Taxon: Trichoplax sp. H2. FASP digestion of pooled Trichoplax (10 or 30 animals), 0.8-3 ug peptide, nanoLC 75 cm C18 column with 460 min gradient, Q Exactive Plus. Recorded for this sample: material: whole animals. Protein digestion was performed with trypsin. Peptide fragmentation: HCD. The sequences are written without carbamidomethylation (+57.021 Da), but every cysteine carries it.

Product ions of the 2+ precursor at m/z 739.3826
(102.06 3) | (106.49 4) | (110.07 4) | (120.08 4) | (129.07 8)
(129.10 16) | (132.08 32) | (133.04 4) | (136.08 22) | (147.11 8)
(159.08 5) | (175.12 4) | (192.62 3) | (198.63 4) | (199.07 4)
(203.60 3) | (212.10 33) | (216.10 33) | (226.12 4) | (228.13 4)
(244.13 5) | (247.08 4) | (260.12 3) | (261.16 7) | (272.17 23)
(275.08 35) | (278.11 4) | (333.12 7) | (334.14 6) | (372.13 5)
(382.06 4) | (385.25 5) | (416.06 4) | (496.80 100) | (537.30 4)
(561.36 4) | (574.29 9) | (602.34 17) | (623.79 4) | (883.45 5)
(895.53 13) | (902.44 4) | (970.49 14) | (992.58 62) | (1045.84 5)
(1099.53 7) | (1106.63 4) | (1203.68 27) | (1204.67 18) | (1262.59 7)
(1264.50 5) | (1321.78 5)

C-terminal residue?
Arginine (R)

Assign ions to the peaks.
175.12 → y1 +R
272.17 → y2 +P
385.25 → y3 +I
895.53 → y8
992.58 → y9 +P
496.80 → y9++
1106.63 → y10 +N
1203.68 → y11 +P
602.34 → y11++
275.08 → b2 +NC
372.13 → b3 +P
247.08 → a2
212.10 → internal PN
133.04 → C(cam) immonium

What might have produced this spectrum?
NCPNPPSNVLIPR
Posterior probability: 99%